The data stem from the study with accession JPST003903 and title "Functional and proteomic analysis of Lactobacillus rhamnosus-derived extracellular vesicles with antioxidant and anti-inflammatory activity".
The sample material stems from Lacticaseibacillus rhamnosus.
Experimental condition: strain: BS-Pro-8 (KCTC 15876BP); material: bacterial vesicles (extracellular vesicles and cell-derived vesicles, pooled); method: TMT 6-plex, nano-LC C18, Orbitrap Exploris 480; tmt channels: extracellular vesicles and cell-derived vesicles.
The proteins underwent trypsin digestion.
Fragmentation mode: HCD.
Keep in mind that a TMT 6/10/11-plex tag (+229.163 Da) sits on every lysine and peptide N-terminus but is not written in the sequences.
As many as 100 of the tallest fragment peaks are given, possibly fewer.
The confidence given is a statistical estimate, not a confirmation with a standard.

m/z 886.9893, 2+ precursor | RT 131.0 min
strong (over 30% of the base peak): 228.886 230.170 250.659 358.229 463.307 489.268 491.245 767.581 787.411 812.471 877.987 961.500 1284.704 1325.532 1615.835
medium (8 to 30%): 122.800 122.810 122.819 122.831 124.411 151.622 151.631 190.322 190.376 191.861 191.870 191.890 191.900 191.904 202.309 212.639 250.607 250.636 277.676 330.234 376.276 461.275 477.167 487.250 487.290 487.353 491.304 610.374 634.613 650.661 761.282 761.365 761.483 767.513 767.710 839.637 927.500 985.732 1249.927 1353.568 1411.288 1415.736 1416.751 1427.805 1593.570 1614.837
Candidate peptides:
1) QMPFIDTTFSK (confidence 99%)
Elemental formula: C76[13C]8H131N15[15N]2O22S; Calculated mass: 1771.9584 Da; Error: +3.2 ppm; Share of listed intensity explained: 39%; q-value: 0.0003
Peak assignments: 358.229 b1, 1284.704 y9, 230.170 whole tag, 489.268 b2, 812.471 y5, 463.307 y2, 877.987 precursor-H2O^2, 961.500 b6, 927.500 y6, 330.234 a1, 1416.751 y10 M+1, 1415.736 y10, 610.374 y3, 376.276 y1, 461.275 a2